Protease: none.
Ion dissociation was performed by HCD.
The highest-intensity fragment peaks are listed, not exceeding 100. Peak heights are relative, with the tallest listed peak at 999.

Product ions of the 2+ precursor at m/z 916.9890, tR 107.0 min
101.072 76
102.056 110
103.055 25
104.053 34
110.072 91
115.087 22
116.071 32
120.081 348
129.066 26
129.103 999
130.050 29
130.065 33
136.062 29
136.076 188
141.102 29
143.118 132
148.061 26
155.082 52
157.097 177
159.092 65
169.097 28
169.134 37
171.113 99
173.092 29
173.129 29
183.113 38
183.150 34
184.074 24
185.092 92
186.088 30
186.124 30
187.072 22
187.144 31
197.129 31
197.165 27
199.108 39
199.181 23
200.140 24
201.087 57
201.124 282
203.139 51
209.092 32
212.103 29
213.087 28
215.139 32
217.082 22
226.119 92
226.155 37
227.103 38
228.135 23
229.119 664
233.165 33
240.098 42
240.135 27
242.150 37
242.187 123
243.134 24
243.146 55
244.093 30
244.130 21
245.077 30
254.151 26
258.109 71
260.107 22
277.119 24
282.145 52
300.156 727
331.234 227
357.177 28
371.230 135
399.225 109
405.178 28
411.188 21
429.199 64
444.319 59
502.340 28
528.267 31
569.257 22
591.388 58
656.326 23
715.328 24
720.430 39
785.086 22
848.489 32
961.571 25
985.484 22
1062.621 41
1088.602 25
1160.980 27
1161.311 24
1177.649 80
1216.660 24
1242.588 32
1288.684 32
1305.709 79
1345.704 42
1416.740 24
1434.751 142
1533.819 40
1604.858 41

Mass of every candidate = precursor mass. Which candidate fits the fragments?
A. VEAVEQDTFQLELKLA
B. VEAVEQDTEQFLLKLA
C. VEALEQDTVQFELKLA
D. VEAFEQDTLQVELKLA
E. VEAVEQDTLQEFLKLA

E, which is VEAVEQDTLQEFLKLA. Matched b and y ions by option: 15 for A, 15 for B, 10 for C, 7 for D and 20 for E.

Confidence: 0.99
Annotation: 203.139 = y2; 331.234 = y3; 444.319 = y4; 591.388 = y5; 720.430 = y6; 848.489 = y7; 961.571 = y8; 1062.621 = y9; 1177.649 = y10; 1305.709 = y11; 1434.751 = y12; 1533.819 = y13; 1604.858 = y14; 229.119 = b2; 300.156 = b3; 399.225 = b4; 528.267 = b5; 656.326 = b6; 985.484 = b9; 1242.588 = b11; 1288.684 = y11-17; 1416.740 = y12-18; 282.145 = b3-18; 201.124 = a2; 371.230 = a4; 143.118 = internal AV-28; 171.113 = internal AV; 173.092 = internal EA-28; 187.144 = internal TL-28; 197.129 = internal TL-18; 201.087 = internal EA; 215.139 = internal TL; 217.082 = internal DT; 240.098 = internal EQ-18; 242.150 = internal LQ; 242.187 = internal LK; 244.093 = internal QD; 258.109 = internal EQ; 277.119 = internal EF; 357.177 = internal VEQ; 405.178 = internal QEF; 429.199 = internal EAVE; 502.340 = internal FLKL; 101.072 = imm. Q; 102.056 = imm. E; 120.081 = imm. F